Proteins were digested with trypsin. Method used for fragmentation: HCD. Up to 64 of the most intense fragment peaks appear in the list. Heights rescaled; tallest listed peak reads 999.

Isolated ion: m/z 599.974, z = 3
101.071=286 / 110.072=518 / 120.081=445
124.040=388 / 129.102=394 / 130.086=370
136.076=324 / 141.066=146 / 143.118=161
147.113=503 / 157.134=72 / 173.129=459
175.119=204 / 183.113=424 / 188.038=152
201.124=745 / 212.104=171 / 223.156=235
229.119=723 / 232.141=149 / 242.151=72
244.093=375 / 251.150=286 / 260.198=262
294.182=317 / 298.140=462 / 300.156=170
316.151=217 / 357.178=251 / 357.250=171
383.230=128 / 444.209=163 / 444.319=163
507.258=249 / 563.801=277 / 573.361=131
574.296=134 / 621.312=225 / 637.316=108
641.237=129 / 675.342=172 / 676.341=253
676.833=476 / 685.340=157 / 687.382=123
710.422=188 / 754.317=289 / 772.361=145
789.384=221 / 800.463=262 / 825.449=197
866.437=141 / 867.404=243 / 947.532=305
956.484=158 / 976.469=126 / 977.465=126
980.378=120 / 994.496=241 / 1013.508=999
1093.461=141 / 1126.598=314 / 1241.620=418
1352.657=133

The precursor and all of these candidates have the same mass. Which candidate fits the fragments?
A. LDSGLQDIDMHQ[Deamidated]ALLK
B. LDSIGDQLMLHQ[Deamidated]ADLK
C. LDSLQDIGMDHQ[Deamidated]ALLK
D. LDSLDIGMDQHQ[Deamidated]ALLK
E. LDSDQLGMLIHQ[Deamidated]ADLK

Answer: C

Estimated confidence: very high
Peak labels: y9 at 1013.508; a2 at 201.124; b2 at 229.119; immonium H at 110.072; y1 at 147.113; y12-NH3 2+ at 676.833; b3-H2O at 298.140; y11 at 1241.620; y1-H2O at 129.102; int(QD) at 244.093; y1-NH3 at 130.086; y10 at 1126.598; immonium Q at 101.071; y10 2+ at 563.801; y2 at 260.198; y12-H2O 2+ at 676.341; int(LQD) at 357.178; y9 2+ at 507.258; y11 2+ at 621.312; b3 at 316.151; y7 at 825.449; y6 at 710.422; int(DSLQ) at 444.209; y4 at 444.319; y8 at 956.484; y12 2+ at 685.340; y12-NH3 at 1352.657; y5 at 573.361; int(LQ) at 242.151